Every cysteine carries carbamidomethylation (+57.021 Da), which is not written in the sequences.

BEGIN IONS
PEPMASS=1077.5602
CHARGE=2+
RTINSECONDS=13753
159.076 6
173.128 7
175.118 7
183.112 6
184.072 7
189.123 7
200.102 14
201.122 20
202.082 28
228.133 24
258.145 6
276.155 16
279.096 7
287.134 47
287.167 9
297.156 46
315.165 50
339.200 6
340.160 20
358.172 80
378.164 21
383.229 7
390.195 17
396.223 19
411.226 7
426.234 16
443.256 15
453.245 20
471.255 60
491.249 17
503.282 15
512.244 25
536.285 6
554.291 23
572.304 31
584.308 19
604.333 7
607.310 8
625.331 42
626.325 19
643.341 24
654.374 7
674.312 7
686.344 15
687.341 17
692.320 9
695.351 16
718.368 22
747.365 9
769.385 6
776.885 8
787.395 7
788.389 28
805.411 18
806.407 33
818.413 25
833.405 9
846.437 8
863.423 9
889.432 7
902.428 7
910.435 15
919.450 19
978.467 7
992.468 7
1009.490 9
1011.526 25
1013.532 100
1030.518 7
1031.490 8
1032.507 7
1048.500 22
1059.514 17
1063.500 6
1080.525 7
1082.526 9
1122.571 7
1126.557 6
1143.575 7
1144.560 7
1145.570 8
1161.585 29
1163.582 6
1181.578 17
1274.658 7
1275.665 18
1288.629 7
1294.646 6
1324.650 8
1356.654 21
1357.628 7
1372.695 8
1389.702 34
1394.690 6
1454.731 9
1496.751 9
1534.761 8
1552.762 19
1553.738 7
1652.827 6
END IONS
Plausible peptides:
* SAQALTAYNQLLDYVINSLG (0.99)
Formula: C96H152N24O32
Precursor mass error: +2.5 ppm
Share of listed intensity explained: 55%
Neutral mass: 2153.106 Da
Peptide ends: one end was not made by the enzyme
Assigned peaks: y2 at 189.123, y3 at 276.155, y4 at 390.195, y5 at 503.282, b2 at 159.076, b3 at 287.134, b4 at 358.172, b5 at 471.255, b6 at 572.304, b7 at 643.341, b8 at 806.407, b10 at 1048.500, b11 at 1161.585, b12 at 1274.658, b13 at 1389.702, b14 at 1552.762, y3-18 at 258.145, y8-17 at 863.423, b4-18 at 340.160, b5-18 at 453.245, b6-18 at 554.291, b7-18 at 625.331, b8-18 at 788.389, b9-18 at 902.428, b10-17 at 1031.490, b11-18 at 1143.575, b11-17 at 1144.560, b14-18 at 1534.761, internal SL-28 at 173.128, internal SL-18 at 183.112, internal NS-18 at 184.072, internal AQ at 200.102, internal SL at 201.122, internal NS at 202.082, internal IN at 228.133, internal DY at 279.096, internal INS-18 at 297.156, internal INS at 315.165, internal DYV at 378.164, internal LDYV at 491.249, b11-17 iso1 at 1145.570

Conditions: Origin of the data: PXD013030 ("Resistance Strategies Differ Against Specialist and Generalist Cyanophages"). The sample: organism: Synechococcus; treatment: uninfected. enzyme=trypsin. Setup: Q Exactive, HCD.